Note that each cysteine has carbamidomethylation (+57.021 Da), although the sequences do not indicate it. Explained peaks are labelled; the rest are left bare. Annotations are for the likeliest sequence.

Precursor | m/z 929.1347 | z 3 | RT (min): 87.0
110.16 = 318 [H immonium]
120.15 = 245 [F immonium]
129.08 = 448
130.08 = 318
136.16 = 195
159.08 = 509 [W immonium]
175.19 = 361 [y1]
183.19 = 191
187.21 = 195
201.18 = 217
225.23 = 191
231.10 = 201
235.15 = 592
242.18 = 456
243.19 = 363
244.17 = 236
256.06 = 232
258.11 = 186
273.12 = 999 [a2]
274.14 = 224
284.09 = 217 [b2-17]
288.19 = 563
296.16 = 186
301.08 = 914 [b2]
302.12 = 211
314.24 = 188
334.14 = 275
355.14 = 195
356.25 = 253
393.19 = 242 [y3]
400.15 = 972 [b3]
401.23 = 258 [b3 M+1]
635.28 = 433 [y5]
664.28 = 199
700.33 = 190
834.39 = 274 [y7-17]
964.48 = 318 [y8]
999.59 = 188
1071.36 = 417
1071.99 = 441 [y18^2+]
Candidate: NWVMIPHVTHFDKTDITDLEAFR [strong]
PTMs: none
Formula: C127H189N33O36S
Theoretical neutral mass: 2784.3694 Da
Intensity explained: 48%
Backbone bonds with an ion: 7 of 22
Neutral mass: 2784.382 Da
Order not shown by the fragments: N1-W2, M4-I5, P6-D15, I16-D18, L19-E20, A21-F22

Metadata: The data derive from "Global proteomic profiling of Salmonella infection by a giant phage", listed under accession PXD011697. The sample under study is from Salmonella phage SPN3US. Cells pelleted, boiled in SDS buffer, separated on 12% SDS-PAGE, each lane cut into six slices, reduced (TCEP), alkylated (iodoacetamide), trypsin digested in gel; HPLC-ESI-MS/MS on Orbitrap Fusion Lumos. Sample conditions: material: cells; medium: M9CA medium with glucose. Protein cleavage by trypsin. Run on Orbitrap Fusion Lumos. Fragment m/z values are accurate only to about 0.5.